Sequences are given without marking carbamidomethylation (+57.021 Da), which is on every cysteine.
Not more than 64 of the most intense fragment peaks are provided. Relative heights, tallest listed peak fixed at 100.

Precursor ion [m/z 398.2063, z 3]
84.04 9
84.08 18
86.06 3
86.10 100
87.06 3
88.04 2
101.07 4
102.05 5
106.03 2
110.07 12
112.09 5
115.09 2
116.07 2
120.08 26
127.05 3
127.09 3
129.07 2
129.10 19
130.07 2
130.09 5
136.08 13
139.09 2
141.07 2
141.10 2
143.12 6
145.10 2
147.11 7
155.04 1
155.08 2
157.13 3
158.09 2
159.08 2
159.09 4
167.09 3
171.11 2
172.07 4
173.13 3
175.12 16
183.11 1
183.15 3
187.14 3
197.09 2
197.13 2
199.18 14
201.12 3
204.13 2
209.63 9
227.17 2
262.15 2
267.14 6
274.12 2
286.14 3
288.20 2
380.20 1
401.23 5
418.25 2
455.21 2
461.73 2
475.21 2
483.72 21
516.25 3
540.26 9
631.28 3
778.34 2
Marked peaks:
* 86.10 = immonium L/I
* 87.06 = immonium N
* 88.04 = immonium D
* 112.09 = immonium R-NH3
* 120.08 = immonium F
* 143.12 = internal-LG-CO
* 158.09 = y1-NH3
* 171.11 = internal-LG
* 172.07 = internal-GN
* 175.12 = y1
* 199.18 = a2
* 209.63 = y3^2+
* 227.17 = b2
* 267.14 = y4^2+
* 418.25 = y3
* 455.21 = y7^2+
* 475.21 = y8-NH3^2+
* 483.72 = y8^2+
* 516.25 = y4-NH3
* 540.26 = y9^2+
* 631.28 = y5-NH3
* 778.34 = y6-NH3
Proposed peptide: LLGNFDDSRR, probability 99%
Modifications: none | Molecular formula: C50H81N17O17 | Calculated monoisotopic mass: 1191.5996 Da | Bond coverage: 6 of 9 | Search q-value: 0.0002 | From protein: Kinesin light chain (PTTT1_LOCUS17804, A0A8J9T1D7) | Organism: Phaeodactylum tricornutum | Observed mass: 1191.597 Da | Order not shown by the fragments: N4-D6, S8-R9

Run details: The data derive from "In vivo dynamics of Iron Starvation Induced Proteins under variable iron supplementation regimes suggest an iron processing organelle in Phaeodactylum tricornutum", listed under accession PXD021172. In terms of species, the sample is from Phaeodactylum tricornutum. Recorded for this sample: material: cells. The proteins had been digested by trypsin. Instrument for these spectra: Q Exactive Plus.